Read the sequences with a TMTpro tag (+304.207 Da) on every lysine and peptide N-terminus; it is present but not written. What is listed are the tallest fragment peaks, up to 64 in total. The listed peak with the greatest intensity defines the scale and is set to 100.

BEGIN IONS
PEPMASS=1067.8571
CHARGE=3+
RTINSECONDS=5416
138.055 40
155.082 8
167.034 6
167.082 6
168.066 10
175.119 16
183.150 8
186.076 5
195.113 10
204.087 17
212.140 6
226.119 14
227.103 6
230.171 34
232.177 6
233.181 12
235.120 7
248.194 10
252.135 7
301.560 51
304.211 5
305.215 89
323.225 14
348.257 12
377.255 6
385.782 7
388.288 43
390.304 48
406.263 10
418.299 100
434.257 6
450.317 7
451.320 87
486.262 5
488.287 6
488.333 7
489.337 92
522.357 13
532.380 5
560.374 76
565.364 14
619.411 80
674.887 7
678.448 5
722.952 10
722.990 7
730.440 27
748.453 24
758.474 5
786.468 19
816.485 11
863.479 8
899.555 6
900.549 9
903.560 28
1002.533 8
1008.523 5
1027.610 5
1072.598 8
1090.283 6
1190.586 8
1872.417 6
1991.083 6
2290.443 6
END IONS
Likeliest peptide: IAAPELQKGDS[Phospho]DS[Phospho]EEDEPAK, secure
Formula: C112[13C]21H218N26[15N]6O53P2; Calculated monoisotopic mass: 3200.5349 Da; Share of listed intensity explained: 58%; Protein match: Papillary Renal Cell carcinoma (Translocation-associated) (Prcc, Q9EQC8); Position in protein: 147-166; Precursor neutral mass: 3200.549 Da; Order not fixed by the main ion series: P4-E5, K8-D10, S11-E15
Interpreted peaks: [(418.299, "b1"), (489.337, "b2"), (305.215, "cleaved tag"), (451.320, "y1"), (619.411, "y3"), (560.374, "b3"), (390.304, "a1"), (730.440, "y4-H2O"), (748.453, "y4"), (786.468, "b5"), (522.357, "y2"), (816.485, "b10++"), (900.549, "int PELQK"), (1190.586, "y8-H3PO4"), (863.479, "y5"), (227.103, "int PE"), (899.555, "b6"), (758.474, "a5"), (532.380, "a3"), (1027.610, "b7")]

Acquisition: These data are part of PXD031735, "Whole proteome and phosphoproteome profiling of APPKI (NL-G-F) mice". Biological source: Mus musculus. Recorded for this sample: material: brain. Protease for the digest: trypsin. Fragmentation by HCD; spectra measured on Q Exactive HF.